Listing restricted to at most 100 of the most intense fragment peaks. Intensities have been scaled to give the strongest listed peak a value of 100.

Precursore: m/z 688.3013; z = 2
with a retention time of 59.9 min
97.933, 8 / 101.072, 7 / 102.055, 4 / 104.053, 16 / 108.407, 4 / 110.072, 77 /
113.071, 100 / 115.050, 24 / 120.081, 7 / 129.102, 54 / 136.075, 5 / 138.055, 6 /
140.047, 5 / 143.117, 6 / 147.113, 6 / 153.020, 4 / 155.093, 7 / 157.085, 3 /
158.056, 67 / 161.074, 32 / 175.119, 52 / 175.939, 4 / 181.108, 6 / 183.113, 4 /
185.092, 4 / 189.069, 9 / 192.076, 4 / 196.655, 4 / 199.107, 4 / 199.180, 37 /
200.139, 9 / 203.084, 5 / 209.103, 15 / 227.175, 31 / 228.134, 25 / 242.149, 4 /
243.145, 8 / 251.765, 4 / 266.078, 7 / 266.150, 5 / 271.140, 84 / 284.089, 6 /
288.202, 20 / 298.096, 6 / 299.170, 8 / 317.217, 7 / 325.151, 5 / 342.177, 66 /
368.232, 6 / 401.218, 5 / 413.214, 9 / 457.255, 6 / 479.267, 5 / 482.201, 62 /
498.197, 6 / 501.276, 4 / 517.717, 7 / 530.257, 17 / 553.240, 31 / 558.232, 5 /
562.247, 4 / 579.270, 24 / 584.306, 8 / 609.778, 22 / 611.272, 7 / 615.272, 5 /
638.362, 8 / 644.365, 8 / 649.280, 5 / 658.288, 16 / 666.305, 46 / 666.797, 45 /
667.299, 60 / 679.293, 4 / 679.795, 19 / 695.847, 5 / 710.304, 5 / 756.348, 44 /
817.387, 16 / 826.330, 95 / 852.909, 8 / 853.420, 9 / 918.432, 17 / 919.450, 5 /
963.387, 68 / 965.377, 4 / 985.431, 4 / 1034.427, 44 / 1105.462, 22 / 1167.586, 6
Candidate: [Carbamyl]-NLAAHC[Carbamidomethyl]SPC[Carbamidomethyl]FR (0.90)
PTMs: carbamylation on the N-terminus, carbamidomethylation on C6 and carbamidomethylation on C9; Formula: C56H86N20O17S2; Precursor mass error: -3.0 ppm; Explained intensity: 51%; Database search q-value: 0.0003; Organism: Nematostella vectensis; Residues the ladder does not order: P8-F10
Ions assigned:
175.119,y1
579.270,y4
666.305,y5
826.330,y6
963.387,y7
482.201,y7^2
1034.427,y8
517.717,y8^2
1105.462,y9
553.240,y9^2
609.778,y10^2
158.056,b1
271.140,b2
342.177,b3
413.214,b4
710.304,b6
562.247,y4-NH3
649.280,y5-NH3
325.151,b3-NH3
243.145,a2
679.293,parent-H2O^2
679.795,parent-NH3^2
181.108,int. AH-CO
185.092,int. SP
209.103,int. AH
298.096,int. HC[Carbamidomethyl]
110.072,Imm-H
120.081,Imm-F

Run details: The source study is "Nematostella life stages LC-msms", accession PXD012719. The material is from Nematostella vectensis. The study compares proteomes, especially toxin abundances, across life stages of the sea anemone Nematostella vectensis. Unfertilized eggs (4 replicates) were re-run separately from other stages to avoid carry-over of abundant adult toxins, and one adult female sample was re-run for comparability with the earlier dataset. Protease used: trypsin. Spectra were recorded on Q Exactive using HCD fragmentation.